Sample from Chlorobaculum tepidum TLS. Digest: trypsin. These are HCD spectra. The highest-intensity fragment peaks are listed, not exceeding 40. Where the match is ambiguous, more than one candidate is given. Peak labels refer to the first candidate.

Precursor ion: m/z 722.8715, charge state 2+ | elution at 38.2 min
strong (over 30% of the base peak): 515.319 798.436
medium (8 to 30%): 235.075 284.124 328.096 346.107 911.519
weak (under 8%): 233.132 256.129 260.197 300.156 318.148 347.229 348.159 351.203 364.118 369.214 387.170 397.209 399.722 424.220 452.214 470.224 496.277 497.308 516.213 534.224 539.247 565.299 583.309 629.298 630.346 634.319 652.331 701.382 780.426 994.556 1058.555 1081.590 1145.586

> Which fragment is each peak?
y2 +LK	260.20
y3 +S	347.23
y5 +PA	515.32
y6 +D	630.35
y7 +A	701.38
y8 +P	798.44
y8^2	399.72
y9 +L	911.52
y10 +M(+15.99)	1058.56
y11 +S	1145.59
b3 +GLE	300.16
b5 +SM(+15.99)	534.22
y5-18	497.31
y8-18	780.43
y10-64	994.56
y11-64	1081.59
b5-64	470.22
b5-18	516.21
b6-64	583.31
b6-18	629.30
internal SM(+15.99)	235.08
internal PAS	256.13
internal PAD	284.12
internal ESM(+15.99)-18	346.11
internal SM(+15.99)L	348.16
internal ESM(+15.99)	364.12
internal PASL	369.21
internal LPAD	397.21
internal PADPA	452.21
internal PADPAS	539.25

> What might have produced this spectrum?
GLESM(+15.99)LPADPASLK (0.99)

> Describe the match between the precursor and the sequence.
By calculation the m/z is 722.8712, which means an error of +0.4 ppm.

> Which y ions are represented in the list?
y2, y3, y5, y6, y7, y8, y9, y10 and y11.

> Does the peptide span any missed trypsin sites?
Missed sites: 0.